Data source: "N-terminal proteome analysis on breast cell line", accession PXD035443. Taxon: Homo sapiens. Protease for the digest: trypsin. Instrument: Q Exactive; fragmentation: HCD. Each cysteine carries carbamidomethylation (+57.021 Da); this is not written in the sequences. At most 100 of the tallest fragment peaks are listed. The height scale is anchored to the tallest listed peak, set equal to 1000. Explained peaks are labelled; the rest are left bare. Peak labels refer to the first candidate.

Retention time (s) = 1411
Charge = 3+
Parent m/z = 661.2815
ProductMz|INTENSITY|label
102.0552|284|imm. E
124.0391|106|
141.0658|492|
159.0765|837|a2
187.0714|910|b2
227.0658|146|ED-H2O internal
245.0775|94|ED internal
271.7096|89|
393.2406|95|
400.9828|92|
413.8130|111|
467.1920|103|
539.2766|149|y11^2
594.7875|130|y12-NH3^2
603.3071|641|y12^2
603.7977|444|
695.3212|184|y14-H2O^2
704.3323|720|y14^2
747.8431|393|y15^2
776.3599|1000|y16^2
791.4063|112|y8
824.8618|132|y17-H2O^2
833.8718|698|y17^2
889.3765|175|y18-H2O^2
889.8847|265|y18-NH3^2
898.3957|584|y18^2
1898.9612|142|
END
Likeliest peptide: GEEDGSSDQSQASGTTGGRR
Match probability: 90%
Modifications: none
Elemental formula: C73H120N28O37
Calculated mass: 1980.8369 Da
Precursor mass error: -7.2 ppm
Share of listed intensity explained: 82%
Specificity: one end was not made by the enzyme
Stretches of unproven order: G1-E2, S7-D8, S10-A12, S13-R20